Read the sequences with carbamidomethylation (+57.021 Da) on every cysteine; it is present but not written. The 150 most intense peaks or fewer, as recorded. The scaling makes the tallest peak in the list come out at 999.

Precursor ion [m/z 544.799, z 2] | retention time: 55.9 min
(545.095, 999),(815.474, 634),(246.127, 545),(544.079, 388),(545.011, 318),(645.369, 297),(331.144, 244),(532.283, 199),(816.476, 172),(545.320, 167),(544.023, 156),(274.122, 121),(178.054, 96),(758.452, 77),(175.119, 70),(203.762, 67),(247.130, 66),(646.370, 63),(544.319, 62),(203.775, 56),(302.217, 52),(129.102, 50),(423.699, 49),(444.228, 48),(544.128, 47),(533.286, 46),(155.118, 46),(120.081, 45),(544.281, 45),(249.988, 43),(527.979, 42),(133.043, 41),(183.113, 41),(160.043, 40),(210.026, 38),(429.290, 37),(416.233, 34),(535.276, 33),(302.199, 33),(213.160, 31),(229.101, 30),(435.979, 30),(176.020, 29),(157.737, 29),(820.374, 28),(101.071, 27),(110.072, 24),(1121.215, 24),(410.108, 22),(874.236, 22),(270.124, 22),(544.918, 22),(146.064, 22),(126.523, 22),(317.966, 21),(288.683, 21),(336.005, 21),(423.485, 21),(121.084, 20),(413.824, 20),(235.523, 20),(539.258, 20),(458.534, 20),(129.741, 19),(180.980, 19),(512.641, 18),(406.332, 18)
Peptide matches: {"CIGLISVNGR": "99%"}
Formula: C45H81N15O14S
Calculated mass: 1087.5808 Da
Explained intensity: 43%
Backbone bonds with an ion: 5 of 9
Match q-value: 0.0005
Protein match: Zinc finger E-box-binding homeobox 2 (ZEB2, O60315)
Protein's organism: Homo sapiens
Peak identities:
ion	m/z
y8	815.474
a2	246.127
y6	645.369
b3	331.144
y5	532.283
y8 isotope	816.476
b2	274.122
y7	758.452
y1	175.119
a2 isotope	247.130
y6 isotope	646.370
b4	444.228
y5 isotope	533.286
a1	133.043
a4	416.233

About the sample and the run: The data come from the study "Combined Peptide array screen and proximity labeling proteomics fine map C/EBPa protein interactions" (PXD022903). The sample was sourced from Homo sapiens. Recorded for this sample: strain: NB4; material: cells; extract: neutravidin pulldown of biotinylated proteins; method: BioID, label-free DDA, Q Exactive HF-X. Digestion protease: trypsin. Fragmented using HCD.